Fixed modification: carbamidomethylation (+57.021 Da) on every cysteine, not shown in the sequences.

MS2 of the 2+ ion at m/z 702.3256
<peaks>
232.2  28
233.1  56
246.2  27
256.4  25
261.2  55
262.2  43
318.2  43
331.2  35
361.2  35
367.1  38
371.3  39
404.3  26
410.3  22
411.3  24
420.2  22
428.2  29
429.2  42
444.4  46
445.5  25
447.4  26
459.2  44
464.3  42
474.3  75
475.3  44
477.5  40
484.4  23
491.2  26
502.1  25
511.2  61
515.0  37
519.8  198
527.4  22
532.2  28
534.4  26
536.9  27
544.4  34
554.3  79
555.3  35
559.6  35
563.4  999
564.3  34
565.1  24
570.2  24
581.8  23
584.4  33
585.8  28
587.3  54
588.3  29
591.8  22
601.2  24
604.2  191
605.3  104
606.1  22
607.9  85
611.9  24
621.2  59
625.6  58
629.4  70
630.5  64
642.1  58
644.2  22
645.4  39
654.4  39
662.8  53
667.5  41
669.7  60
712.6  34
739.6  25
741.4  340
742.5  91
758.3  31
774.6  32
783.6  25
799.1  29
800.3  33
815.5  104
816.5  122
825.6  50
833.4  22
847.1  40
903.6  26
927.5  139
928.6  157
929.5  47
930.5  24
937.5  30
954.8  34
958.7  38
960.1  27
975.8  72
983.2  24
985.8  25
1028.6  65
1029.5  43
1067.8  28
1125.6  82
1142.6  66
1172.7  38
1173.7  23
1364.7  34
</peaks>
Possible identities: {"YN(+0.98)PTWHCIVGR": "strong"}
Bond coverage: 7 of 10; Measured neutral mass: 1402.637 Da
Assignments: 563.4 [y9(2+)]; 741.4 [y6]; 604.2 [y5]; 927.5 [y7]; 742.5 [y6 isotope]; 1125.6 [y9]; 261.2 [b2-H2O]; 587.3 [y5-NH3]; 444.4 [y4]; 459.2 [b4-H2O]; 331.2 [y3]; 800.3 [b6]; 232.2 [y2]

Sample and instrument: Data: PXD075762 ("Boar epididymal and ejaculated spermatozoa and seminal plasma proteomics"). The specimen is from Sus scrofa domesticus. The sample: strain: Pietrain; material: epididymal spermatozoa; health: mature fertile; fraction: gel band 19; extract: SDS extraction, SDS-PAGE in-gel tryptic digest. The enzyme used for digestion was trypsin. Instrument: LTQ Orbitrap Velos, CID. Expect fragment mass errors of up to 0.5 m/z.